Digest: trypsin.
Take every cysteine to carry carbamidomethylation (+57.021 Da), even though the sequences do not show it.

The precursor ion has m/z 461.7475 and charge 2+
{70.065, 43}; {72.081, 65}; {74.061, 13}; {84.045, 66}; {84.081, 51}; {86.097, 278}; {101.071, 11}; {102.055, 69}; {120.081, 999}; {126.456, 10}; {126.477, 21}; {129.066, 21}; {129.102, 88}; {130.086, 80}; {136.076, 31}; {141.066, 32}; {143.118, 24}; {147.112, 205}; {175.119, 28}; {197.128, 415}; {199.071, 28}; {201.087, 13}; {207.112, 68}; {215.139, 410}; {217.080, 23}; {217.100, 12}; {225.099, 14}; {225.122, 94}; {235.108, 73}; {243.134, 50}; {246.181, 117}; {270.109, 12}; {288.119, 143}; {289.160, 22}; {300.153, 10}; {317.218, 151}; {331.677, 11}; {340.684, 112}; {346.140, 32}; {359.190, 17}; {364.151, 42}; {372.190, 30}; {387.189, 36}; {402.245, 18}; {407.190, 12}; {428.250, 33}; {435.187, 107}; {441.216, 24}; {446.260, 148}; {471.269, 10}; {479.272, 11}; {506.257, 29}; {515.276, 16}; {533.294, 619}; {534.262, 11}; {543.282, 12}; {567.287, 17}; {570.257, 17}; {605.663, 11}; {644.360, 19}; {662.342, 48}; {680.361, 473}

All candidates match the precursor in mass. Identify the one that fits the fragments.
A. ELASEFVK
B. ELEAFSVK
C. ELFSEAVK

Answer: C
Matched b and y ion counts: 5 for A, 5 for B and 8 for C.

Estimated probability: 0.99
Annotated peaks:
Imm-F 120.081
y5 533.294
y6 680.361
a2 215.139
Imm-L/I 86.097
y1 147.112
y3 317.218
y4 446.260
internal SEA 288.119
y2 246.181
y6++ 340.684
internal FSEA 435.187
b2-H2O 225.122
y1-H2O 129.102
y1-NH3 130.086
internal FS 235.108
a1 102.055
internal FS-CO 207.112
Imm-E-H2O 84.045
Imm-V 72.081
Imm-K-NH3 84.081
b2 243.134
internal FSE 364.151
internal SEAV 387.189
y4-H2O 428.250
internal FSE-H2O 346.140
b3-H2O 372.190
internal SE-H2O 199.071
internal SE 217.080
y5-H2O 515.276
internal EA 201.087
internal SEA-H2O 270.109
y6-H2O++ 331.677
internal EAV 300.153